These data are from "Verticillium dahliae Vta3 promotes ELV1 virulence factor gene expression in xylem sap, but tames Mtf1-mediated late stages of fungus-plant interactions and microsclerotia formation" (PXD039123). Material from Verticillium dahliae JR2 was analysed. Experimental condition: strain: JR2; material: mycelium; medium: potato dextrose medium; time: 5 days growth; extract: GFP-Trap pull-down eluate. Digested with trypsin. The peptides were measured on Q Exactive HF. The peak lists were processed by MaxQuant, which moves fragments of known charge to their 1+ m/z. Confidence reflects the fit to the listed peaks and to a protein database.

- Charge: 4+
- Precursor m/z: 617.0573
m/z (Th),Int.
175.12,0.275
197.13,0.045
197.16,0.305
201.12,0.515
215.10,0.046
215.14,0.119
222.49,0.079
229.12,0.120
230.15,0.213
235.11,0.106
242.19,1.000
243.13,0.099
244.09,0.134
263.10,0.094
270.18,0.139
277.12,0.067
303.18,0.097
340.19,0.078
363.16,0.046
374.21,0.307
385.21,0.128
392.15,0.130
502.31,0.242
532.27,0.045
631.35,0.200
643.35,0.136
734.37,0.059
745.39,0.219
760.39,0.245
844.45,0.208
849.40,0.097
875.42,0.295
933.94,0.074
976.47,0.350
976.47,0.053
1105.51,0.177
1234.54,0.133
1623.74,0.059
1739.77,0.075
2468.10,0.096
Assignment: [Carbamidomethyl]-LVDITKDFELEETDEEKAQR (prob. 70%)
What each peak is:
- y1, 175.12
- y2, 303.18
- y3, 374.21
- y4, 502.31
- y5, 631.35
- y6, 760.39
- y7, 875.42
- y8, 976.47
- y9, 1105.51
- y10, 1234.54
- y13, 1623.74
- y15^2, 933.94
- b2, 270.18
- b3, 385.21
- a2, 242.19
- internal IT-H2O, 197.13
- internal DI-CO, 201.12
- internal VD, 215.10
- internal IT, 215.14
- internal DI, 229.12
- internal TK, 230.15
- internal DF-CO, 235.11
- internal EL, 243.13
- internal DF, 263.10
- internal FE, 277.12
- internal DFE, 392.15